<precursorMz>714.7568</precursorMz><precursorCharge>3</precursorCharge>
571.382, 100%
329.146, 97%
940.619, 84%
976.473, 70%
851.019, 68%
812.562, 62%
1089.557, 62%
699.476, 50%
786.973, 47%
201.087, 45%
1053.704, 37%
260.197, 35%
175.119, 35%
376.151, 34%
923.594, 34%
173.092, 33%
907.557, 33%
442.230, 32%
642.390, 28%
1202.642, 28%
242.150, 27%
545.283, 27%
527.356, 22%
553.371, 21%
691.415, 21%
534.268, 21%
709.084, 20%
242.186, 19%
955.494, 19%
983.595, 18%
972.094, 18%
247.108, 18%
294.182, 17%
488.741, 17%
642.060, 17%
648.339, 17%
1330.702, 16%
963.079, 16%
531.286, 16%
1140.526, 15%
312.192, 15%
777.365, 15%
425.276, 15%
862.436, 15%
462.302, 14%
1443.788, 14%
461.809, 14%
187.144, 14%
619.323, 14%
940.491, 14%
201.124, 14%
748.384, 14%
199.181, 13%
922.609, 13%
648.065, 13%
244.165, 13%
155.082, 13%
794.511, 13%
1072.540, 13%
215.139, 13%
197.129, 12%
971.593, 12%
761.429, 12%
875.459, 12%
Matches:
1) AEQIKYENLLQLKPTILK, 99%
Mods: none | Formula: C99H168N24O28 | Monoisotopic mass: 2141.2460 Da | Cleavages seen: 13 of 17 | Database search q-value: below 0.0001 | Precursor neutral mass: 2141.249 Da
Peaks accounted for: a(2) = 173.09; y(3)^2+ = 187.14; internal TI-H2O = 197.13; b(2) = 201.09; internal TI = 215.14; internal QI = 242.15; y(2)-H2O = 242.19; y(2) = 260.20; internal PTI-H2O = 294.18; internal PTI = 312.19; b(3) = 329.15; internal PTIL = 425.28; b(4) = 442.23; y(8)-H2O^2+ = 461.81; y(8)-NH3^2+ = 462.30; b(8)^2+ = 488.74; y(9)^2+ = 527.36; b(9)^2+ = 545.28; y(5)-H2O = 553.37; y(5) = 571.38; y(16)^3+ = 648.07; y(6) = 699.48; prec-NH3^3+ = 709.08; y(13)^2+ = 786.97; y(7) = 812.56; y(14)^2+ = 851.02; b(7) = 862.44; y(15)^2+ = 907.56; y(8)-H2O = 922.61; y(8)-NH3 = 923.59; y(8) = 940.62; y(16)-NH3^2+ = 963.08; y(16)^2+ = 971.59; y(16)^2+ M+1 = 972.09; b(8) = 976.47; y(9) = 1053.70; b(9)-NH3 = 1072.54; b(9) = 1089.56; b(10) = 1202.64; b(11) = 1330.70; b(12) = 1443.79

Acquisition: The biological source of the sample is Drosophila melanogaster. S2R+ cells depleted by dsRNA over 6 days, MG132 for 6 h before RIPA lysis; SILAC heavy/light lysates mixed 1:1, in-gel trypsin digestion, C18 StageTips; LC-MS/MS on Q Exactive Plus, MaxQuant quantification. Conditions of this sample: strain: S2R+; material: cells; genotype: control knockdown (lacZ dsRNA). Digestion enzyme: trypsin. Instrument: Q Exactive Plus, HCD.